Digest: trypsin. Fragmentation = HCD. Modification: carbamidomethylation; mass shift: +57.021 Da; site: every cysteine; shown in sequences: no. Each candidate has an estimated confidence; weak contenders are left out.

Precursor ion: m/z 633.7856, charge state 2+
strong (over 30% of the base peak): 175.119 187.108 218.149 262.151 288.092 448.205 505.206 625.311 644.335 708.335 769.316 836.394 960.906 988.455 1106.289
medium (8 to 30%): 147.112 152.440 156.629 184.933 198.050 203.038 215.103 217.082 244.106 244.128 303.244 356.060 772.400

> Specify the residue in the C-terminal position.
Arginine, R.

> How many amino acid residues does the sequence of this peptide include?
Number of residues: 11.

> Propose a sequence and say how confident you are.
1. VDDTQAM(ox)DLSR [99%]

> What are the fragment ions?
y1 (175.119) | a2 (187.108) | b2 (215.103) | y2 (262.151) | y6-CH4SO (644.335) | y6 (708.335) | y7-CH4SO (772.400) | y7 (836.394)

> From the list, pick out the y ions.
y1, y2, y6 and y7.

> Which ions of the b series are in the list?
b2.